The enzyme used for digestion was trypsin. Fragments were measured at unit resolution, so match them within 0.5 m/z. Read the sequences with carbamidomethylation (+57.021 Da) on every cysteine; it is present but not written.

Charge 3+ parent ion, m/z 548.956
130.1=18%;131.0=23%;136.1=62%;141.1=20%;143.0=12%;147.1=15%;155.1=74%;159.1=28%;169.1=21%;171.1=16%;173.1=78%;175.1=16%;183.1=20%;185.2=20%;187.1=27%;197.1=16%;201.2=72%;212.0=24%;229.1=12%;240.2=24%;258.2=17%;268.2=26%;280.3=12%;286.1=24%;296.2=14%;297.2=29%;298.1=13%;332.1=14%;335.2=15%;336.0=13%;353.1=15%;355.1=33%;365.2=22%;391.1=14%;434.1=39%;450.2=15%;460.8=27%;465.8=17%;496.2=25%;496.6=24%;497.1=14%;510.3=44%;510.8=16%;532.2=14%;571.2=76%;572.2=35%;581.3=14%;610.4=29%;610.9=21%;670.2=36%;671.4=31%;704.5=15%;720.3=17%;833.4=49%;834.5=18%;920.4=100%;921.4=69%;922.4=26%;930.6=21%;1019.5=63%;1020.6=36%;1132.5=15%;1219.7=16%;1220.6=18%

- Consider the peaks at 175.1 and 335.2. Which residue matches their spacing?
  The match is cysteine (C) with carbamidomethylation: gap 160.1, residue mass 160.0.

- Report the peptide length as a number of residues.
  Number of residues: 15.

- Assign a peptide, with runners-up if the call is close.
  {"TGPGISIVSYVHVCR": "99%"}

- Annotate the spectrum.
  a2: 131.0
imm. Y: 136.1
b2-H2O: 141.1
b2: 159.1
y1: 175.1
y4++: 286.1
y2: 335.2
y3: 434.1
y7++: 460.8
y8++: 510.3
y4: 571.2
y4 M+1: 572.2
y10++: 610.4
y5: 670.2
y6: 833.4
y6 M+1: 834.5
y7: 920.4
y7 M+1: 921.4
y8: 1019.5
y8 M+1: 1020.6
y9: 1132.5
y10: 1219.7

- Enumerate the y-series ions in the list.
  y1, y2, y3, y4, y5, y6, y7, y8, y9 and y10.

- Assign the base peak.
  m/z 920.4 = y7; the last 7 residues (SYVHVCR), charge 1+.

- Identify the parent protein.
  CD177 antigen (Cd177, Q8R2S8), residues 280 to 294.